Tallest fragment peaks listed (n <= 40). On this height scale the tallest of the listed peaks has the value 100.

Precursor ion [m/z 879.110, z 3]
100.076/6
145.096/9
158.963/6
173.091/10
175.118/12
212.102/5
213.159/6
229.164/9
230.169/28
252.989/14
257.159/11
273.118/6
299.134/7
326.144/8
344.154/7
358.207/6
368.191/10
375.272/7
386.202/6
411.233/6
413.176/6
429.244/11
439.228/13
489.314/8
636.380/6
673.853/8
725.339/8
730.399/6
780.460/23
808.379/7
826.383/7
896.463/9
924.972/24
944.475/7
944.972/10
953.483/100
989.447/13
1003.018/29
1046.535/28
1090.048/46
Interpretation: ATGGGLSSVGGGSSTIK(tmt)YTTTSSSSR
Posterior probability: 99%
PTMs: a TMT 6/10/11-plex tag on K17
Backbone bonds with an ion: 14 of 25
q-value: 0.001
Protein's organism: Homo sapiens
Observed mass: 2634.308 Da
Order taken from the database: A1-T2, G12-T15, T20-S25
Explained peaks:
100.076/6 ?
145.096/9 a2
158.963/6 ?
173.091/10 b2
175.118/12 y1
212.102/5 b3-H2O
213.159/6 ?
229.164/9 ?
230.169/28 intact tag
252.989/14 ?
257.159/11 ?
273.118/6 int(TGGG)
299.134/7 ?
326.144/8 b5-H2O
344.154/7 b5
358.207/6 ?
368.191/10 ?
375.272/7 ?
386.202/6 ?
411.233/6 ?
413.176/6 ?
429.244/11 ?
439.228/13 b6-H2O
489.314/8 ?
636.380/6 ?
673.853/8 y10++
725.339/8 y7
730.399/6 y11++
780.460/23 ?
808.379/7 y8-H2O
826.383/7 y8
896.463/9 y15++
924.972/24 y16++
944.475/7 y17-H2O++
944.972/10 y17-NH3++
953.483/100 y17++
989.447/13 y9
1003.018/29 y18++
1046.535/28 y19++
1090.048/46 y20++

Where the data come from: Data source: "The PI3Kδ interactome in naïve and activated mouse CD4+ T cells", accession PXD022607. The biological material was derived from Mus musculus. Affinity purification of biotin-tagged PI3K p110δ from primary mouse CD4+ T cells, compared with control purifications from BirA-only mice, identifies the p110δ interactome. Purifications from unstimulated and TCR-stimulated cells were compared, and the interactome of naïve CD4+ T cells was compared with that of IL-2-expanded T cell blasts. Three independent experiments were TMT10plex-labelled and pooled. Digestion: trypsin. Spectra from Q Exactive Plus, fragmentation method HCD.